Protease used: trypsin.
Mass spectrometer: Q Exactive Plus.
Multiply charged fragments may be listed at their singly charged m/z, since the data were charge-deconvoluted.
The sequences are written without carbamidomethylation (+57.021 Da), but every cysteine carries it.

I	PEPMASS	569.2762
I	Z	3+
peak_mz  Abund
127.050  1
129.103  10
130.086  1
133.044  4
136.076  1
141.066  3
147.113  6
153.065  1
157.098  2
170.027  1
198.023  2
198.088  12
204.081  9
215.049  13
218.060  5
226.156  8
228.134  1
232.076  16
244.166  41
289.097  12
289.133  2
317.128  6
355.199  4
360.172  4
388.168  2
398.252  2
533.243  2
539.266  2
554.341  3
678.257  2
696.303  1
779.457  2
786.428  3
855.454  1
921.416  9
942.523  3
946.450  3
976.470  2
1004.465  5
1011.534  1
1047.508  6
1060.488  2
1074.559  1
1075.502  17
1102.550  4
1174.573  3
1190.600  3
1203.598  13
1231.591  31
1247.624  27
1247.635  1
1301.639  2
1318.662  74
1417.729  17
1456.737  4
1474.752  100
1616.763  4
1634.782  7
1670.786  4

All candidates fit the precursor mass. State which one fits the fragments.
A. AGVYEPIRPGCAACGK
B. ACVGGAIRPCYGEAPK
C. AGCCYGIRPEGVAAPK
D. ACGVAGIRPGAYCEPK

D, i.e. ACGVAGIRPGAYCEPK.

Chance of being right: 99%
Annotation: 1474.752 (y14), 1318.662 (y12), 244.166 (y2), 1247.624 (y11), 1417.729 (y13), 232.076 (b2), 289.097 (b3), 129.103 (y1-H2O), 204.081 (a2), 921.416 (y8), 226.156 (y2-H2O), 1634.782 (y15), 317.128 (internal CGV), 147.113 (y1), 218.060 (internal CG), 360.172 (a4), 355.199 (y3-H2O), 133.044 (Imm-C(cam)), 1456.737 (y14-H2O), 1616.763 (y15-H2O), 1190.600 (y10), 157.098 (internal GV), 1301.639 (y12-NH3), 388.168 (b4), 398.252 (internal AGIR), 678.257 (internal PGAYCE), 539.266 (y9++), 533.243 (y4), 1060.488 (y9-NH3), 136.076 (Imm-Y), 130.086 (y1-NH3), 228.134 (internal GVA), 696.303 (y5)